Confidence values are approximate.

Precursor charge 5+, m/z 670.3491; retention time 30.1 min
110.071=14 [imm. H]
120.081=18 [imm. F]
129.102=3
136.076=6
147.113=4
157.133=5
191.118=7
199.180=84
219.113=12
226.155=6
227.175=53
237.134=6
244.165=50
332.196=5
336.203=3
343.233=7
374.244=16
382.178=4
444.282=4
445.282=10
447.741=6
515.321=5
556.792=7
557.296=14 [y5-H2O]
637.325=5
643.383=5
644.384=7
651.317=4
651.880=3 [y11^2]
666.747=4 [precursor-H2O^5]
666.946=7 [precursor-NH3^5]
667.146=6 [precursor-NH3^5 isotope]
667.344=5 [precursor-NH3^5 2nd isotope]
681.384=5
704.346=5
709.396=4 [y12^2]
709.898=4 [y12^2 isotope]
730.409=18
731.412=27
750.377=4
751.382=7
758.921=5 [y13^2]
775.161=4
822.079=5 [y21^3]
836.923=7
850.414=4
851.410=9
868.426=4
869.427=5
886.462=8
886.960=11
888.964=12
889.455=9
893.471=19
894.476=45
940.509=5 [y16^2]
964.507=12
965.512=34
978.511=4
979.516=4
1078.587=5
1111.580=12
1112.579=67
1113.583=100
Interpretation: HNVLVALHTDHCQPEHVDTFLRPLIAESR (confidence 60%); alternatively something unlisted (confidence 40%)
Likely co-fragmented peptide: LIFAYSQATVPK/2 at m/z 669.38, with 147.113 -> y1, 227.175 -> b2, 244.165 -> y2, 343.233 -> y3, 374.244 -> b3, 444.282 -> y4, 445.282 -> b4, 515.321 -> y5, 643.383 -> y6, 730.409 -> y7, 893.471 -> y8, 894.476 -> b8, 964.507 -> y9, 1111.580 -> y10

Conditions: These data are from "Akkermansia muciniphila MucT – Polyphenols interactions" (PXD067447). Source species: Akkermansia muciniphila ATCC BAA-835. Conditions of this sample: strain: MucT (ATCC BAA-835); material: cells; medium: basal medium; treatment: vehicle control; time: 21 h. The protein sample was treated with trypsin for digestion. Spectra were recorded on Orbitrap Exploris 480 using HCD fragmentation.